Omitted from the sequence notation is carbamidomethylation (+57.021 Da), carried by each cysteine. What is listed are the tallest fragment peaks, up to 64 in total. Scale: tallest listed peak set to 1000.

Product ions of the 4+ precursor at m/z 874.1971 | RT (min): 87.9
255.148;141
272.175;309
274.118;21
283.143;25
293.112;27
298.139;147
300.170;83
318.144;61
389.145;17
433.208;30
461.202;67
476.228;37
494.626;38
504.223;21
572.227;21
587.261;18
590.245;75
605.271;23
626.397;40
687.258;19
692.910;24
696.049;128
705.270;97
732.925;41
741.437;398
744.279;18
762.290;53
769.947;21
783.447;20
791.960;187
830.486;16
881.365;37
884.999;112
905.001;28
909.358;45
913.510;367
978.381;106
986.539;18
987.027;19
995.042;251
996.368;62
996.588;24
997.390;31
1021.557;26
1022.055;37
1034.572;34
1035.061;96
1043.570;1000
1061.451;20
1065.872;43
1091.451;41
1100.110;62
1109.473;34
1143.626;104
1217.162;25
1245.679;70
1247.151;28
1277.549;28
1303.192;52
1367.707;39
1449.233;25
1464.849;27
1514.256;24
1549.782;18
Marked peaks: a2+ (272.175); internal EY (293.112); internal PAE (298.139); b2+ (300.170); internal PYG (318.144); internal PAEY (461.202); y14+++ (494.626); internal PYGW (504.223); internal PAEYE (590.245); internal PYGWT (605.271); y6+ (626.397); y13++ (692.910); y19+++ (696.049); internal PAEYED (705.270); y14-NH3++ (732.925); y14++ (741.437); y15-NH3++ (783.447); y15++ (791.960); y8+ (830.486); y16++ (884.999); y17-NH3++ (905.001); y17++ (913.510); y18++ (995.042); y19-H2O++ (1034.572); y19-NH3++ (1035.061); y19++ (1043.570); b9+ (1061.451); y20++ (1100.110); y21++ (1143.626); y22++ (1217.162); y23++ (1245.679); b11-H2O+ (1277.549); y24++ (1303.192); y25++ (1367.707); y26++ (1449.233); y14-NH3+ (1464.849)
Matches: {"WLPAEYEDGFSLPYGWTPGVKRNGFPVALAR": "99%"}
Modifications: none
Monoisotopic mass: 3492.7619 Da
Share of listed intensity explained: 80%
Backbone bonds with an ion: 17 of 30
Protein's organism: Homo sapiens
Neutral mass: 3492.759 Da

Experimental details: The sample was sourced from Homo sapiens. The sample: clinical group: rheumatoid arthritis; material: CD14+ monocytes; method: LC-MS/MS Q Exactive. enzyme=trypsin. Fragmentation method: HCD.